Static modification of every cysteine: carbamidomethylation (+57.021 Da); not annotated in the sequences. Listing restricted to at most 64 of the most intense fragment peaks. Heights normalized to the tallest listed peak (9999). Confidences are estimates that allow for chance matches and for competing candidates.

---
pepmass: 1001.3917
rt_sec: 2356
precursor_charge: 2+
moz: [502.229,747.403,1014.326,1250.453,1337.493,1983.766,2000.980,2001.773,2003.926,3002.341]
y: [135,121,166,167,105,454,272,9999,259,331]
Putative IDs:
  ECVLYSHVCDGEMDCK (confidence 90%)
Elemental formula: C80H124N22O30S4; Theoretical neutral mass: 2000.7737 Da; Cleavages seen: 4 of 15; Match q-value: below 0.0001; Precursor neutral mass: 2000.769 Da
Interpreted peaks: 2001.773 precursor, 1250.453 y10, 1014.326 y8, 502.229 b4, 1337.493 y11

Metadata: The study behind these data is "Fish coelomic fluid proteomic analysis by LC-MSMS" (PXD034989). Proteolysis was carried out with trypsin. Acquisition instrument: timsTOF Pro.